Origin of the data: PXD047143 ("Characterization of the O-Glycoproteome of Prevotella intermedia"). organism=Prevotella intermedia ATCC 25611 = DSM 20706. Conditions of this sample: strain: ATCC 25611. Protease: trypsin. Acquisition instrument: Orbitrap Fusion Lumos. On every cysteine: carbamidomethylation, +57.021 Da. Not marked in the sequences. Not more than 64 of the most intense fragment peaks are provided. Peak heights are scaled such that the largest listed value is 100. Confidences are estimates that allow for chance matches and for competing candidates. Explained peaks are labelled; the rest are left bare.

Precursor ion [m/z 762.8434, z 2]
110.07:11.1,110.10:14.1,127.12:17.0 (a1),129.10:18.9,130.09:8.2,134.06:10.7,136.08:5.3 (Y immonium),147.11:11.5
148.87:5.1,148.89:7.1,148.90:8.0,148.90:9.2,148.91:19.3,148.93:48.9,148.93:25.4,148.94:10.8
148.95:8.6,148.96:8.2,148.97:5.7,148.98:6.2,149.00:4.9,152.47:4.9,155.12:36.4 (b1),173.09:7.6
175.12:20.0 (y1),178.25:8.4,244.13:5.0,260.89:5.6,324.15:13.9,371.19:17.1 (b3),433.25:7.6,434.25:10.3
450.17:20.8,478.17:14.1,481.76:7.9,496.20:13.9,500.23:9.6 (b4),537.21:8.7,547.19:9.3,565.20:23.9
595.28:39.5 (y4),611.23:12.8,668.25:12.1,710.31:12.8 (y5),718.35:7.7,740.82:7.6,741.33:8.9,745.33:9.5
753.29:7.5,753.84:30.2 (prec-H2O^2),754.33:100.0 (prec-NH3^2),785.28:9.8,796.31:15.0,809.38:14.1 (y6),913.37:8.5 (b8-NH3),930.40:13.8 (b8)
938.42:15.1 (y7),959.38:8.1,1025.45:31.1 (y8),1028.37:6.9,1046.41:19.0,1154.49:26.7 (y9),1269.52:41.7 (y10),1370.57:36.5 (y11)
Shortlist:
1. (+26)-KTDESEVDYQER: probable, 90%
Mods: an acetaldehyde adduct on the N-terminus
Calculated mass: 1523.6740 Da
Intensity explained: 47%
Cleavages seen: 9 of 11
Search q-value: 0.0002
Precursor neutral mass: 1523.672 Da